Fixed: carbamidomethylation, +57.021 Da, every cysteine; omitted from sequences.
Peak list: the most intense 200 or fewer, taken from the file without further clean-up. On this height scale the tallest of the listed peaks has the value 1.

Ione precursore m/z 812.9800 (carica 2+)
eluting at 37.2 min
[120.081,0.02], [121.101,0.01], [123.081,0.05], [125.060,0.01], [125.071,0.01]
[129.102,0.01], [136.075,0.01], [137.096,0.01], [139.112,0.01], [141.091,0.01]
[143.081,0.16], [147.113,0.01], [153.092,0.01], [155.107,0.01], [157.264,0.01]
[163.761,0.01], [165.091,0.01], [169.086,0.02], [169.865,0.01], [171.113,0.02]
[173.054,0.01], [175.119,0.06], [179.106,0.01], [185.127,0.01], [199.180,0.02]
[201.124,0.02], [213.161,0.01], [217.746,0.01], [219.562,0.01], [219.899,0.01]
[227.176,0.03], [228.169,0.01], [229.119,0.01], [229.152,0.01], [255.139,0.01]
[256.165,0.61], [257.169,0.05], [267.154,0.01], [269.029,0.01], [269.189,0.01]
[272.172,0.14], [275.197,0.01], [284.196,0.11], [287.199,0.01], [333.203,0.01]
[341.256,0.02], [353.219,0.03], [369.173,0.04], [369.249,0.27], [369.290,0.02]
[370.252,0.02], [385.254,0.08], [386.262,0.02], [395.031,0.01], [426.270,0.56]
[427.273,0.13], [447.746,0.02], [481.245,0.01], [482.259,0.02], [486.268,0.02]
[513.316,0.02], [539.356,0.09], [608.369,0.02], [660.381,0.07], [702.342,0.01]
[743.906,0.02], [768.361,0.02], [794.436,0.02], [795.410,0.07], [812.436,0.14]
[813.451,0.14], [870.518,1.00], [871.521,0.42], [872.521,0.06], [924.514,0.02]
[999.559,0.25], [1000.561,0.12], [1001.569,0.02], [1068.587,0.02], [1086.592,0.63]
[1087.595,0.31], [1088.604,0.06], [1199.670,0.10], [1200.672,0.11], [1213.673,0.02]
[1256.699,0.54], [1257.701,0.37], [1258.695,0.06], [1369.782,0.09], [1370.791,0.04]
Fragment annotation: [(120.081, "immonium F"), (143.081, "b1"), (171.113, "LG internal"), (175.119, "y1"), (199.180, "LL-28 internal"), (201.124, "LS internal"), (227.176, "LL internal"), (228.169, "a2"), (256.165, "b2"), (257.169, "b2+i"), (272.172, "y2"), (284.196, "LLG internal"), (341.256, "a3"), (369.249, "b3"), (370.252, "b3+i"), (385.254, "y3"), (426.270, "b4"), (427.273, "b4+i"), (486.268, "PIFQ internal"), (513.316, "y4"), (539.356, "b5"), (660.381, "y5"), (870.518, "y7"), (871.521, "y7+i"), (872.521, "y7+2i"), (999.559, "y8"), (1000.561, "y8+i"), (1001.569, "y8+2i"), (1068.587, "y9-18"), (1086.592, "y9"), (1087.595, "y9+i"), (1088.604, "y9+2i"), (1199.670, "y10"), (1200.672, "y10+i"), (1256.699, "y11"), (1257.701, "y11+i"), (1258.695, "y11+2i"), (1369.782, "y12"), (1370.791, "y12+i")]
Putative IDs:
1) [Carbamyl]-VLLGLSEPIFQLPR: almost certain
Modified residues: carbamylation on the N-terminus
Formula: C76H125N19O20
Precursor error: +6.5 ppm
Backbone bonds with an ion: 12 of 13
Source protein: Mitofusin-1 (MFN1, Q8IWA4)
Residues: 544-557
Neutral mass: 1623.945 Da

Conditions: Species of origin: Homo sapiens. Digestion of the proteins employed trypsin. Fragmented by HCD.